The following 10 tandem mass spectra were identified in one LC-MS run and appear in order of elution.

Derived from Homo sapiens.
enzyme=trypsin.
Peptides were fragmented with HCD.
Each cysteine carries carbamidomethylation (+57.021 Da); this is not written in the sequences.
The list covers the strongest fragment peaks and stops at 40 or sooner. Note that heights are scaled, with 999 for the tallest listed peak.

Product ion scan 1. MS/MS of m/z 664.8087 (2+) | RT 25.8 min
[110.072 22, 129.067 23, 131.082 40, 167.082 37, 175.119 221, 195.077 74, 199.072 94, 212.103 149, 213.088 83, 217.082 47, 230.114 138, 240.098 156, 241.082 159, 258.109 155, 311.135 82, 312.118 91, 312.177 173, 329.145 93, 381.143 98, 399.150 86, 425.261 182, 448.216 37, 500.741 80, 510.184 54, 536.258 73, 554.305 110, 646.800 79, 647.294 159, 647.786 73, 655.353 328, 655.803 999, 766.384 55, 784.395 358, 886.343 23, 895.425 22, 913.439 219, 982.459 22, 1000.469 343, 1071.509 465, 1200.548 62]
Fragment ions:
175.119 → y1 +R
312.177 → y2 +H
425.261 → y3 +L
554.305 → y4 +E
655.353 → y5 +T
784.395 → y6 +E
913.439 → y7 +E
1000.469 → y8 +S
500.741 → y8 2+
1071.509 → y9 +A
536.258 → y9 2+
1200.548 → y10 +E
258.109 → b2 +QE
329.145 → b3 +A
766.384 → y6-H2O
895.425 → y7-H2O
448.216 → y7-H2O 2+
982.459 → y8-H2O
240.098 → b2-H2O
241.082 → b2-NH3
311.135 → b3-H2O
312.118 → b3-NH3
399.150 → b4-NH3
886.343 → b8-H2O
230.114 → a2
655.803 → prec-H2O 2+
199.072 → internal-SE-H2O
217.082 → internal-SE
110.072 → immonium H
Rank 1: QEASEETELHR
Reliability: almost certain, 99%

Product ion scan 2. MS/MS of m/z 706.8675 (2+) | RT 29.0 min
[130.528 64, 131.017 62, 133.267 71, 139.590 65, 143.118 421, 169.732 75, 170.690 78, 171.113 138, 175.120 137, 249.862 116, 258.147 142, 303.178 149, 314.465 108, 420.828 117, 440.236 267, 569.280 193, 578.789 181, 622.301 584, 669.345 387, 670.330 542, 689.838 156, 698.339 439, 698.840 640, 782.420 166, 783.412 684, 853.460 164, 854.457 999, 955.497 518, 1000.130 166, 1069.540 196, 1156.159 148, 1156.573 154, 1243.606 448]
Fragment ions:
175.120 → y1 +R
303.178 → y2 +Q
440.236 → y3 +H
669.345 → y5 +TQ
782.420 → y6 +L
853.460 → y7 +A
171.113 → b2 +GL
258.147 → b3 +S
955.497 → b10-H2O
143.118 → a2
698.339 → prec-NH3 2+
698.840 → prec-NH3 2+ iso1
Rank 1: GLSSNTALTQHQR
Reliability: almost certain, 99%

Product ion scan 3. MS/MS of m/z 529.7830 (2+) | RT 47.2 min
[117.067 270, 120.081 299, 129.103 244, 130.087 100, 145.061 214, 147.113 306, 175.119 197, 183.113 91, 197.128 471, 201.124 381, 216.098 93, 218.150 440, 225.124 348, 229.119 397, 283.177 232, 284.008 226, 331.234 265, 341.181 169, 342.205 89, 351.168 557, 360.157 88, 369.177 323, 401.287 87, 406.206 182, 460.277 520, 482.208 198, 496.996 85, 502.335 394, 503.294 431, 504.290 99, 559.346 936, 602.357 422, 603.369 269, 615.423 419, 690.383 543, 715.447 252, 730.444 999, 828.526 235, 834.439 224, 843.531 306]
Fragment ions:
147.113 → y1 +K
218.150 → y2 +A
331.234 → y3 +I
460.277 → y4 +E
559.346 → y5 +V
690.383 → y6 +M
834.439 → y8 +GS
225.124 → b2 +(pyro)-QL
369.177 → b4 +GS
129.103 → y1-H2O
130.087 → y1-NH3
201.124 → y2-NH3
351.168 → b4-H2O
482.208 → b5-H2O
197.128 → a2
341.181 → a4
117.067 → internal-GS-CO
145.061 → internal-GS
229.119 → internal-VE
342.205 → internal-VEI
360.157 → internal-MVE
Rank 1: (pyro)-QLGSMVEIAK
Reliability: almost certain, 99%

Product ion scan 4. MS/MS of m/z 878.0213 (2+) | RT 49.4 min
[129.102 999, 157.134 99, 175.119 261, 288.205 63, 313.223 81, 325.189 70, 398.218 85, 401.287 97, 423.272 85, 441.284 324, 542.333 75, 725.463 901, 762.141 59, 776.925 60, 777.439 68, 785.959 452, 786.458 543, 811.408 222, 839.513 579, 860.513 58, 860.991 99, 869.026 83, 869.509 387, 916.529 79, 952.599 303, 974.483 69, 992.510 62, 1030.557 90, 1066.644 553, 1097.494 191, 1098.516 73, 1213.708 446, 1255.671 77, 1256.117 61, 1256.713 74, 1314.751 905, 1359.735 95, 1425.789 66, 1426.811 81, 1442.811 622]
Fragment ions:
175.119 → y1 +R
288.205 → y2 +L
401.287 → y3 +I
725.463 → y6 +PNL
839.513 → y7 +N
952.599 → y8 +L
1066.644 → y9 +N
1213.708 → y10 +F
1314.751 → y11 +T
1442.811 → y12 +Q
785.959 → y13 2+ +K
313.223 → b3 +ALK
441.284 → b4 +Q
542.333 → b5 +T
916.529 → b8 +FNL
1030.557 → b9 +N
1425.789 → y12-NH3
777.439 → y13-NH3 2+
423.272 → b4-H2O
157.134 → a2
869.026 → prec-H2O 2+
869.509 → prec-NH3 2+
325.189 → internal-LNP
786.458 → y13 2+ iso1
Rank 1: ALKQTFNLNPNLILR
Reliability: almost certain, 99%

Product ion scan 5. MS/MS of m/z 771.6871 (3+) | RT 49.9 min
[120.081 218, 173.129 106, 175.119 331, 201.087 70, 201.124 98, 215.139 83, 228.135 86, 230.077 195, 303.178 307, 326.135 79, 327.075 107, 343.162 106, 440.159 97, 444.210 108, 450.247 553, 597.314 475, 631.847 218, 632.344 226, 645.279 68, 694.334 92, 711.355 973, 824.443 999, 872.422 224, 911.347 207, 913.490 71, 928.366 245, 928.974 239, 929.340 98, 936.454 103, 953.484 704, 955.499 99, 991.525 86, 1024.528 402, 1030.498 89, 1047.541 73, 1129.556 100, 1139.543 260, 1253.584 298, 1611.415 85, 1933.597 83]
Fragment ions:
175.119 → y1 +R
303.178 → y2 +Q
450.247 → y3 +F
597.314 → y4 +F
711.355 → y5 +N
824.443 → y6 +L
953.484 → y7 +E
1024.528 → y8 +A
1139.543 → y9 +D
1253.584 → y10 +N
201.124 → b2 +IS
444.210 → b4 +DQ
694.334 → y5-NH3
936.454 → y7-NH3
928.366 → b9-H2O
929.340 → b9-NH3
173.129 → a2
201.087 → internal-AE
215.139 → internal-TL
228.135 → internal-LN
230.077 → internal-DN
343.162 → internal-LND
120.081 → immonium F
Rank 1: ISDQDNDGTLNDAELNFFQR isolated at M+1
Reliability: highly likely, 90%

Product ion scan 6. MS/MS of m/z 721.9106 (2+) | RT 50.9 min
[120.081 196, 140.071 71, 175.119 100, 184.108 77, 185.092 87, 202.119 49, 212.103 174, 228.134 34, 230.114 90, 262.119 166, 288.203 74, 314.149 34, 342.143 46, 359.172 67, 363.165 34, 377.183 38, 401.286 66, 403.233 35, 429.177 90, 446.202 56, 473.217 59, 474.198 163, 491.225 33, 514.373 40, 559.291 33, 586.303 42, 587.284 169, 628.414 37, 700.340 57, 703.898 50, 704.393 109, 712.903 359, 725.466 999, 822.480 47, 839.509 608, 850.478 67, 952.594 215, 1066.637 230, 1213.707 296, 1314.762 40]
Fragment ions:
175.119 → y1 +R
288.203 → y2 +L
401.286 → y3 +I
514.373 → y4 +L
628.414 → y5 +N
725.466 → y6 +P
839.509 → y7 +N
952.594 → y8 +L
1066.637 → y9 +N
1213.707 → y10 +F
1314.762 → y11 +T
230.114 → b2 +QT
377.183 → b3 +F
491.225 → b4 +N
822.480 → y7-NH3
212.103 → b2-H2O
359.172 → b3-H2O
473.217 → b4-H2O
474.198 → b4-NH3
586.303 → b5-H2O
587.284 → b5-NH3
700.340 → b6-H2O
202.119 → a2
712.903 → prec-H2O 2+
228.134 → internal-NL
262.119 → internal-FN
363.165 → internal-TFN
120.081 → immonium F
Rank 1: QTFNLNPNLILR
Reliability: almost certain, 99%

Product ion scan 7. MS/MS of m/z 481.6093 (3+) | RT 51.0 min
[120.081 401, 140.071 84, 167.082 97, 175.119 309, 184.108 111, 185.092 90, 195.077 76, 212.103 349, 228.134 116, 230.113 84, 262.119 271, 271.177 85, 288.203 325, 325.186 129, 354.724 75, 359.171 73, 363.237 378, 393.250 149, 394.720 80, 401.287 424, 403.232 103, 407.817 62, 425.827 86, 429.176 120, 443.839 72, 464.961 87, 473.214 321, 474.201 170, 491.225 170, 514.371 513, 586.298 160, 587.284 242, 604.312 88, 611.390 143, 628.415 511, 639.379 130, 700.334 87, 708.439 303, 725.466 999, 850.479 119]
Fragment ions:
175.119 → y1 +R
288.203 → y2 +L
401.287 → y3 +I
514.371 → y4 +L
628.415 → y5 +N
725.466 → y6 +P
363.237 → y6 2+
230.113 → b2 +QT
491.225 → b4 +FN
604.312 → b5 +L
271.177 → y2-NH3
611.390 → y5-NH3
708.439 → y6-NH3
354.724 → y6-NH3 2+
212.103 → b2-H2O
359.171 → b3-H2O
473.214 → b4-H2O
474.201 → b4-NH3
586.298 → b5-H2O
587.284 → b5-NH3
228.134 → internal-NL
262.119 → internal-FN
325.186 → internal-LNP
120.081 → immonium F
Rank 1: QTFNLNPNLILR
Reliability: almost certain, 99%

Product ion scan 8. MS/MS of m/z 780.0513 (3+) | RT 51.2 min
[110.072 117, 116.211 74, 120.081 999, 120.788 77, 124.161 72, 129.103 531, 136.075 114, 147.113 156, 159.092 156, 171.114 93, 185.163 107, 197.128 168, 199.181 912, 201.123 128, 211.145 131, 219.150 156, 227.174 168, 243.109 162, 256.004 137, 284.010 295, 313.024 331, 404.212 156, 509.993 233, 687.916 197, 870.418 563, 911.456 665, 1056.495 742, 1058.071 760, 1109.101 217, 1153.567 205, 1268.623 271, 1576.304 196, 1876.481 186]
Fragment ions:
147.113 → y1 +K
404.212 → y4 +AGE
911.456 → y9
1153.567 → y11 +EL
1268.623 → y12 +D
870.418 → y16 2+
227.174 → b2 +LL
129.103 → y1-H2O
199.181 → a2
243.109 → internal-GGQ
110.072 → immonium H
159.092 → immonium W
Rank 1: LLGGQEPSTWDELGEALHAGEK isolated at M+1
Reliability: highly likely, 85%
Could also be: LLGGQ(deam)EPSTWDELGEALHAGEK, less likely, 5%
The extra dalton could be deamidation or an isotope peak.

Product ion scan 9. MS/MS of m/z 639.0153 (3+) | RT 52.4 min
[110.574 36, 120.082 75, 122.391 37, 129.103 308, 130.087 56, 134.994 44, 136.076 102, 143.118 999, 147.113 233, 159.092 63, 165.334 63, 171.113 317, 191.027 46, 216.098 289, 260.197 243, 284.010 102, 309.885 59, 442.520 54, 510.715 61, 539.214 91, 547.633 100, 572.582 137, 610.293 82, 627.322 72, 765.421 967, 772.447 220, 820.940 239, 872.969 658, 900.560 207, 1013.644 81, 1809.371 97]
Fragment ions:
147.113 → y1 +K
260.197 → y2 +I
900.560 → y8
1013.644 → y9 +I
765.421 → y14 2+
872.969 → y16 2+ +SQ
171.113 → b2 +GI
129.103 → y1-H2O
130.087 → y1-NH3
820.940 → y15-NH3 2+
143.118 → a2
216.098 → internal-SQ
159.092 → immonium W
Rank 1: GISQGGESWIKNEGLVIK
Reliability: highly likely, 90%

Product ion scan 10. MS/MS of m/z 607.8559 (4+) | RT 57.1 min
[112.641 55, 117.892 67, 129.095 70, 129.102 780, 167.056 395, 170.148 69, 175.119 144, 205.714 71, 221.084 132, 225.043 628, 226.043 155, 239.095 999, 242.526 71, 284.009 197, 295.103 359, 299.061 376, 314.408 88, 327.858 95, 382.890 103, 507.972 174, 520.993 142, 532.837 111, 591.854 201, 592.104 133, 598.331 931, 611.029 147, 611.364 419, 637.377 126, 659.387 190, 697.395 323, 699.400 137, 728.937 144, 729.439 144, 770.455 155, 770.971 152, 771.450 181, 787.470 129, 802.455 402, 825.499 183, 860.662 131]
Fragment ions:
175.119 → y1 +R
659.387 → y5
787.470 → y6 +K
728.937 → y12 2+
802.455 → y13 2+ +M(ox)
611.029 → y15 3+ +VK
598.331 → b5
697.395 → b6 +V
825.499 → b7 +K
699.400 → b12 2+
770.455 → y6-NH3
591.854 → prec-CH4SO 4+
592.104 → prec-CH4SO 4+ iso1
729.439 → y12 2+ iso1
Rank 1: RVQVDVKM(ox)AILQIMKELNKR
Reliability: highly likely, 90%